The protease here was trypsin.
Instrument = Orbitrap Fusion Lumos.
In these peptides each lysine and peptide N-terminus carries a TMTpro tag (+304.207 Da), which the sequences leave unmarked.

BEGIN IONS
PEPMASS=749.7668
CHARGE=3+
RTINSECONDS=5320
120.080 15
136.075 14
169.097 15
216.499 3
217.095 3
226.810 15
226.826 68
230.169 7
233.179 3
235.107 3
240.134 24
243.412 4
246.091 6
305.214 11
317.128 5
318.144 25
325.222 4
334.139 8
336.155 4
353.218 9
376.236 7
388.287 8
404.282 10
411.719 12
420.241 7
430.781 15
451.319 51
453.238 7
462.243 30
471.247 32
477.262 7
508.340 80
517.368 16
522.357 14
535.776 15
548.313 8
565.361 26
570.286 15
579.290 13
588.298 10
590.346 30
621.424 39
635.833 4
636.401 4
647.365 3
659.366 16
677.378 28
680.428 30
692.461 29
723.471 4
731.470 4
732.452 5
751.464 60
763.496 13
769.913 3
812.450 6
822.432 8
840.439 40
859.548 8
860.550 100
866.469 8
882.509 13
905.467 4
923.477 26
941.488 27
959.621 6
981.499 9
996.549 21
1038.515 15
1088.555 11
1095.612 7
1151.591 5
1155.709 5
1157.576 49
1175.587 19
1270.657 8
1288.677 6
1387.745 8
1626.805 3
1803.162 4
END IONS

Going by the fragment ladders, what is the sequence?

Precursor m/z = 749.7668, charge = 3+, neutral mass = 2246.279 Da.

y series, reading in from the C-terminus, initial value water plus a proton (19.018):
y1 451.319: +432.301 = K(+304.21)
y2 508.340: +57.021 = G
y3 621.424: +113.084 = L/I
y4 692.461: +71.037 = A
y5 763.496: +71.035 = A
y6 860.550: +97.054 = P
y7 959.621: +99.071 = V
From the end of the y ladder to the whole peptide (MH+): 1287.66 = an unread stretch

From the N-terminus, the b series, with one proton (1.007) as its origin:
b1 420.241: +419.234 = D with the terminal +304.21
b2 477.262: +57.021 = G
b3 590.346: +113.084 = L/I
b4 677.378: +87.032 = S
b5 840.439: +163.061 = Y
b6 941.488: +101.049 = T
b7 1088.555: +147.067 = F
b8 1175.587: +87.032 = S
b9 1288.677: +113.090 = L/I
b10 1387.745: +99.068 = V

The peptide assignment is DGISYTFSIVPAALGK, for which the calculated mass is 2246.281 Da. The ladders do not distinguish L from I.

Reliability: near certain
What each peak is:
m/z 451.319: y1
m/z 508.340: y2
m/z 621.424: y3
m/z 692.461: y4
m/z 763.496: y5
m/z 860.550: y6
m/z 430.781: y6++
m/z 959.621: y7
m/z 420.241: b1
m/z 477.262: b2
m/z 590.346: b3
m/z 677.378: b4
m/z 840.439: b5
m/z 941.488: b6
m/z 1088.555: b7
m/z 1175.587: b8
m/z 1288.677: b9
m/z 1387.745: b10
m/z 659.366: b4-H2O
m/z 822.432: b5-H2O
m/z 923.477: b6-H2O
m/z 1157.576: b8-H2O
m/z 1270.657: b9-H2O
m/z 812.450: a5
m/z 169.097: int. PA
m/z 217.095: int. FS-H2O
m/z 235.107: int. FS
m/z 240.134: int. PAA
m/z 318.144: int. TFS-H2O
m/z 336.155: int. TFS
m/z 353.218: int. PAAL
m/z 120.080: imm. F
m/z 136.075: imm. Y
m/z 305.214: whole tag